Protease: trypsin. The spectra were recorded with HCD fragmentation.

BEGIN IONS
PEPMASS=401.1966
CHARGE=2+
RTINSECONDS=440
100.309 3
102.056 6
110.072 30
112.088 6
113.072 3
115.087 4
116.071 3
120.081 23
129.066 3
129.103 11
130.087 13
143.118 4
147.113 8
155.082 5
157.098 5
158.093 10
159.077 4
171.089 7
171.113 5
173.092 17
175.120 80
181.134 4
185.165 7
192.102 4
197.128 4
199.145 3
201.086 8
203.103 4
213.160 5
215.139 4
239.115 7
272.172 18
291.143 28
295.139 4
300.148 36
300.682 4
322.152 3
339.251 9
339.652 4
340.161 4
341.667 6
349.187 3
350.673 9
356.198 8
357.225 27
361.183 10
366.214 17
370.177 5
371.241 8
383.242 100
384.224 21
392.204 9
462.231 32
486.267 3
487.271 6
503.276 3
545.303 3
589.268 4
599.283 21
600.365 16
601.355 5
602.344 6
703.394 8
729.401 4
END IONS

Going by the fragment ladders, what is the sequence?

The precursor sits at m/z 401.1966 with charge 2+, so the neutral mass is 800.379 Da.

We read the y series from the C-terminus, starting from water plus a proton (19.018):
y1 175.120: +156.102 = R
y ion 361.183: +186.063 = perhaps W, or A + D, or E + G (order unknown)
y ion 462.231: +101.048 = T
y ion 599.283: +137.052 = H
Last y ion to whole peptide (MH+): 202.10 = a mass that would fit T + T

b fragments, read from the N-terminus, starting with one proton (1.007):
b2 203.103: +202.096 = perhaps A + M, or T + T (order unknown)
b3 340.161: +137.058 = H

What the steps support is <202.096>HT<186.063>R; they leave the rest open.

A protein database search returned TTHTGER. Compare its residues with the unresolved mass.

202.096 Da is TT, whose residues add up to 202.095.
186.063 Da is GE, whose residues add up to 186.064.
Its calculated mass is 800.378 Da, and the precursor gives 800.379.

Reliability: 95%
Identified fragments: E immonium = 102.056 | H immonium = 110.072 | R-NH3 immonium = 112.088 | y1-NH3 = 158.093 | y1 = 175.120 | b2 = 203.103 | y5-H2O^2 = 291.143 | y5^2 = 300.148 | b3-H2O = 322.152 | b3 = 340.161 | y6-H2O^2 = 341.667 | y6^2 = 350.673 | y3 = 361.183 | y4 = 462.231 | y5 = 599.283